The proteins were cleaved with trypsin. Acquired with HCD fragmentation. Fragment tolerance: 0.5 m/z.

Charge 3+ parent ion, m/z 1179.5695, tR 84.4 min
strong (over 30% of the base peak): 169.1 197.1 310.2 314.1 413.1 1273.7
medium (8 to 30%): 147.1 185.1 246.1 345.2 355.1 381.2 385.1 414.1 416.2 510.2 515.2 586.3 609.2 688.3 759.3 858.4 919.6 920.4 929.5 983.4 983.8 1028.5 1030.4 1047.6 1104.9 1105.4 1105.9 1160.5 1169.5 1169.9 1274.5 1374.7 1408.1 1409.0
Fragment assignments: 147.1 y1, 246.1 y2, 314.1 b3, 345.2 y3, 385.1 a4, 413.1 b4, 414.1 b4+i, 416.2 y4, 510.2 b5, 515.2 y5, 586.3 y6, 609.2 b6, 919.6 y9, 920.4 y9+i, 983.4 y19(2+), 1047.6 y10, 1105.4 y21(2+), 1160.5 y22-H2O(2+), 1169.9 y22(2+), 1273.7 y12, 1274.5 y12+i, 1374.7 y13, 1408.1 y26(2+)
Sequences that fit:
- C[+39.9949]GLVPVLAENYENEGTGC[+57.0215]TDTPEKGYLAVAVVK (fair)